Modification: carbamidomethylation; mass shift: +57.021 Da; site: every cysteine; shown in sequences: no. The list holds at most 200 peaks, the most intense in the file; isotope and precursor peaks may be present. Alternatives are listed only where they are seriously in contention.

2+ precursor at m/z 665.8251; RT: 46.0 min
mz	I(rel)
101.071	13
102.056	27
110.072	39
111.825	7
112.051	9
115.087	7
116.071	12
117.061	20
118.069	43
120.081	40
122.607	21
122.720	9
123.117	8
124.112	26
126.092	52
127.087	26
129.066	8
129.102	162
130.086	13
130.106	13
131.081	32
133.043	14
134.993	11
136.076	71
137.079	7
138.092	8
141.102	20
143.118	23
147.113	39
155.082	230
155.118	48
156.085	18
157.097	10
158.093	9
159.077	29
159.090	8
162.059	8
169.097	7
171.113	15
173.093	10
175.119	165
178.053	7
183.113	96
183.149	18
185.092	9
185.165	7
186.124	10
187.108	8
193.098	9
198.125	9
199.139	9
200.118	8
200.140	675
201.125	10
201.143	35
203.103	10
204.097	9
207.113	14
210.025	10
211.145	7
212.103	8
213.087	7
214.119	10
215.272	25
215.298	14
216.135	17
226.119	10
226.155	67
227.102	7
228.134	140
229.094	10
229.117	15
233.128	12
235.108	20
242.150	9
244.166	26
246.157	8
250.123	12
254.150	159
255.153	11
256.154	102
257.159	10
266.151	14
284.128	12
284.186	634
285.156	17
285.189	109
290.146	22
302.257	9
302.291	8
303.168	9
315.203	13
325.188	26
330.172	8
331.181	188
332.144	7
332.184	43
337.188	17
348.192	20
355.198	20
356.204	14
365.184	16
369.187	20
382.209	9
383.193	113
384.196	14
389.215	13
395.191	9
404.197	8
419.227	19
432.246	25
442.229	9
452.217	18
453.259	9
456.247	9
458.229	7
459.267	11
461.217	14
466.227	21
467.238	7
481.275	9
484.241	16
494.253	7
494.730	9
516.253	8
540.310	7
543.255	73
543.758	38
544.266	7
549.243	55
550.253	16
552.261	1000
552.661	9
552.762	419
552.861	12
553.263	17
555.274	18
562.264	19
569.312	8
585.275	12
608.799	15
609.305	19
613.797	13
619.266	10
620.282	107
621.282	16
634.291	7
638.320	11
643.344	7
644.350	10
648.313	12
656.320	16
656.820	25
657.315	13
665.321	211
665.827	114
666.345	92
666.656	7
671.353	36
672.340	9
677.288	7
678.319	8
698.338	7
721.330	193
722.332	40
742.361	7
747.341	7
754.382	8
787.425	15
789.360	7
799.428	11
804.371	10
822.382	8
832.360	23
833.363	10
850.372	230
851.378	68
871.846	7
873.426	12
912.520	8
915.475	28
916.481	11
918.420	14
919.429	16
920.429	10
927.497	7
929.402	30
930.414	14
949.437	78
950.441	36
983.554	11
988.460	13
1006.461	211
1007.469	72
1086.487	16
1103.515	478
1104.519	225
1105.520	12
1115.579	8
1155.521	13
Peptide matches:
1. NLPGVETACVDR	0.99
Theoretical neutral mass: 1329.6347 Da; Share of listed intensity explained: 62%; Protein: Large ribosomal subunit protein uL4 C-terminal domain-containing protein (Esi_0454_0002, D7G1N6); Protein positions: 221-232; Protein's organism: Ectocarpus siliculosus
Peak labels:
| m/z | ion |
|---|---|
| 175.119 | y1 |
| 290.146 | y2 |
| 389.215 | y3 |
| 549.243 | y4 |
| 620.282 | y5 |
| 721.330 | y6 |
| 850.372 | y7 |
| 949.437 | y8 |
| 1006.461 | y9 |
| 1103.515 | y10 |
| 552.261 | y10^2 |
| 608.799 | y11^2 |
| 228.134 | b2 |
| 325.188 | b3 |
| 382.209 | b4 |
| 481.275 | b5 |
| 158.093 | y1-NH3 |
| 832.360 | y7-H2O |
| 988.460 | y9-H2O |
| 494.730 | y9-H2O^2 |
| 1086.487 | y10-NH3 |
| 543.255 | y10-H2O^2 |
| 365.184 | b4-NH3 |
| 200.140 | a2 |
| 656.820 | prec-H2O^2 |
| 665.827 | prec^2 |
| 127.087 | internal PG-CO |
| 129.102 | internal GV-CO |
| 155.082 | internal PG |
| 157.097 | internal GV |
| 173.093 | internal TA |
| 183.149 | internal LP-CO |
| 201.125 | internal VE-CO |
| 211.145 | internal LP |
| 229.117 | internal VE |
| 254.150 | internal PGV |
| 383.193 | internal PGVE |
| 484.241 | internal PGVET |
| 555.274 | internal PGVETA |
| 102.056 | imm. E |
| 133.043 | imm. C(cam) |
| 130.106 | internal GV-CO+i |
| 156.085 | internal PG+i |
| 201.143 | a2+i |
| 255.153 | internal PGV+i |
| 384.196 | internal PGVE+i |
| 543.758 | y10-H2O^2+i |
| 552.762 | y10^2+i |
| 553.263 | y10^2+2i |
| 609.305 | y11^2+i |
| 621.282 | y5+i |
| 722.332 | y6+i |
| 833.363 | y7-H2O+i |
| 851.378 | y7+i |
| 950.441 | y8+i |
| 1007.469 | y9+i |
| 1104.519 | y10+i |
| 1105.520 | y10+2i |

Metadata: The sample is from Ectocarpus siliculosus. Digestion protease: trypsin. Tandem mass spectra were obtained on Q Exactive HF-X by means of HCD fragmentation.